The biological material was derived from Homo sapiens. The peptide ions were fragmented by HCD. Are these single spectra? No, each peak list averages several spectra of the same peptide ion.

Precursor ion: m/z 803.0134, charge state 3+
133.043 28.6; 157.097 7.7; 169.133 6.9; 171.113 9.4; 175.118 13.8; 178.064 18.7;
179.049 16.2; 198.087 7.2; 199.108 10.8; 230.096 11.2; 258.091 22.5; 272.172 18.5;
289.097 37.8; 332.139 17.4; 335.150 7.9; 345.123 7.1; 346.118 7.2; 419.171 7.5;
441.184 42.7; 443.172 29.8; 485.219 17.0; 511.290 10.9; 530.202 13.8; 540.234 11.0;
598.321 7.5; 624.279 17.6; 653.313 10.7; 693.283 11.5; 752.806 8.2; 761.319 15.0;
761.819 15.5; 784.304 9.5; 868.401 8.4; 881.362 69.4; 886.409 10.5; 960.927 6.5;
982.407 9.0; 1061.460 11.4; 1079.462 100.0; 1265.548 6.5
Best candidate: C[Carbamidomethyl]QPVSVQSPC[Carbamidomethyl]GQPTPC[Carbamidomethyl]STTC[Carbamidomethyl]R
ID confidence: very strong
Mods: carbamidomethylation on C1, carbamidomethylation on C10, carbamidomethylation on C16 and carbamidomethylation on C20
Elemental formula: C94H155N31O35S4
Monoisotopic mass: 2406.0185 Da
Share of listed intensity explained: 81%
Bond coverage: 10 of 20
Species: Homo sapiens
Peak labels: {"175.12": "y1", "335.15": "y2", "624.28": "y5", "784.30": "y6", "881.36": "y7", "441.18": "y7++", "982.41": "y8", "1079.46": "y9", "540.23": "y9++", "761.32": "y13++", "289.10": "b2", "485.22": "b4", "886.41": "b8", "419.17": "y3-NH3", "1061.46": "y9-H2O", "752.81": "y13-NH3++", "653.31": "b6-H2O", "868.40": "b8-H2O", "133.04": "a1", "171.11": "int PT-CO", "199.11": "int PT", "230.10": "int PC[Carbamidomethyl]-CO", "258.09": "int PC[Carbamidomethyl]", "345.12": "int SPC[Carbamidomethyl]", "346.12": "int C[Carbamidomethyl]GQ", "443.17": "int PC[Carbamidomethyl]GQ", "511.29": "int PVSVQ", "598.32": "int PVSVQS", "761.82": "y13++ M+1"}